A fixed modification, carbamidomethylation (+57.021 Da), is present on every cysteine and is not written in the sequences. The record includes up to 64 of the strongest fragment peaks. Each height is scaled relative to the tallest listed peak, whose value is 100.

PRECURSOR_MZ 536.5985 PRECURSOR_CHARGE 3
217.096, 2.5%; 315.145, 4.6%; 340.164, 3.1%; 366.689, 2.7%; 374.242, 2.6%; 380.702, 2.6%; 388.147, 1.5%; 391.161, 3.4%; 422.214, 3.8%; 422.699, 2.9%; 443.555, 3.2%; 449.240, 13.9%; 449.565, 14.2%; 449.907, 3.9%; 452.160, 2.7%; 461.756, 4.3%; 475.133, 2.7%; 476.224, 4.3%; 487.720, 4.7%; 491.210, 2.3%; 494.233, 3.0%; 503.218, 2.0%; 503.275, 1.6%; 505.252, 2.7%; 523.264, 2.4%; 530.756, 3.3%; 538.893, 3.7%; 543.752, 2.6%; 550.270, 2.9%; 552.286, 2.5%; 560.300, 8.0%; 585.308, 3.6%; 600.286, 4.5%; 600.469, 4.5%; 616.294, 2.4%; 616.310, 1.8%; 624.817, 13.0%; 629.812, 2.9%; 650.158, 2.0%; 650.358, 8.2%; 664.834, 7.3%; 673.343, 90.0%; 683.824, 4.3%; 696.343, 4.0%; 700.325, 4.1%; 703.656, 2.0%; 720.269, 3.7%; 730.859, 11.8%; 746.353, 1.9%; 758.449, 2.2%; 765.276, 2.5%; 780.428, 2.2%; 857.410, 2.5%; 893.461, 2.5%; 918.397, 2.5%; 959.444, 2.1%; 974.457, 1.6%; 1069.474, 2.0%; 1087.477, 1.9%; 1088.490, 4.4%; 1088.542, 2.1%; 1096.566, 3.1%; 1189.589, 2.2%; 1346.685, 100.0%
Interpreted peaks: y4 = 374.242, y7-18^2+ = 380.702, internal FEGG = 391.161, y5 = 503.275, y10^2+ = 560.300, y11-17^2+ = 616.310, y11^2+ = 624.817, y6 = 650.358, y12-17^2+ = 664.834, y12^2+ = 673.343, internal PERANQ = 696.343, y13^2+ = 730.859, b9-18 = 1087.477, b9-17 = 1088.490
Proposed peptide: FDPERANQFEGGIK [99%]
Modifications: none; Calculated monoisotopic mass: 1606.7740 Da; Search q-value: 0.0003; Protein match: Iron complex outermembrane recepter protein (SAMN05444388_11291, A0A1M5TY00); Location: 605-618; Organism: Flavobacterium johnsoniae; Precursor neutral mass: 1606.774 Da; Residues whose order the peaks leave open: R5-Q8, G11-K14

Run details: Species: Flavobacterium johnsoniae. Conditions of this sample: medium: CYE medium. The protease here was trypsin. MS used: timsTOF Pro.